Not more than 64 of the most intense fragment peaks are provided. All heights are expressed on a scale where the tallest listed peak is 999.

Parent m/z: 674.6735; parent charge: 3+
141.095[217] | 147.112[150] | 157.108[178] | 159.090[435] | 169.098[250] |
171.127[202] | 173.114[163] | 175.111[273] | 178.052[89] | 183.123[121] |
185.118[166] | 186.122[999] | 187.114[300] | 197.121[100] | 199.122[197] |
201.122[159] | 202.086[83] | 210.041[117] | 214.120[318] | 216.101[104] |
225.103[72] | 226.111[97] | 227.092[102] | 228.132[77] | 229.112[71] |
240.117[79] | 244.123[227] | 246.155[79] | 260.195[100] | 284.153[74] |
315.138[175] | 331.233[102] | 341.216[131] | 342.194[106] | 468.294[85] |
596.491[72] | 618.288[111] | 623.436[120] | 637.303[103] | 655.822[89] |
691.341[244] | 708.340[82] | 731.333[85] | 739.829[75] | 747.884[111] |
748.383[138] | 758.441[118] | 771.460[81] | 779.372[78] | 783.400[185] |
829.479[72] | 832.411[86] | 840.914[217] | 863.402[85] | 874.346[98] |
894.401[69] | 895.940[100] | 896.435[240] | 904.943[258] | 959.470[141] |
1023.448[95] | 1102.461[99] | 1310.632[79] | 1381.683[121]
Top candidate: NVQDAIAD[Carbamidomethyl]AEQRGEHALK
Conf.: outside chance, 25%
Other possibilities: NVQDAIADAEQRGE[Carbamidomethyl]HALK - outside chance, 25%; NVQDAIADAE[Carbamidomethyl]QRGEHALK - outside chance, 20%; anything else - outside chance, 30%
Same sequence; the site is what is uncertain.
Measured neutral mass: 2020.999 Da
Assigned peaks for the leading candidate: y1 (147.112); a2 (186.122); b2 (214.120); y2 (260.195); y3 (331.233); y4 (468.294); y11++ (655.822); y12++ (691.341); y13++ (747.884); y13++ isotope (748.383); y14++ (783.400); y15++ (840.914); y16-H2O++ (895.940); y16-NH3++ (896.435); y16++ (904.943); y11 (1310.632); y12 (1381.683)

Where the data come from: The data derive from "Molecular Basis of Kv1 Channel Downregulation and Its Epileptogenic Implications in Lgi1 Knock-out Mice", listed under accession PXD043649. The sample is from Mus musculus. Sample conditions: extract: anti-Kv1.2 immunoprecipitate (CHAPS-solubilised). The digesting enzyme was trypsin. Instrument: Q Exactive.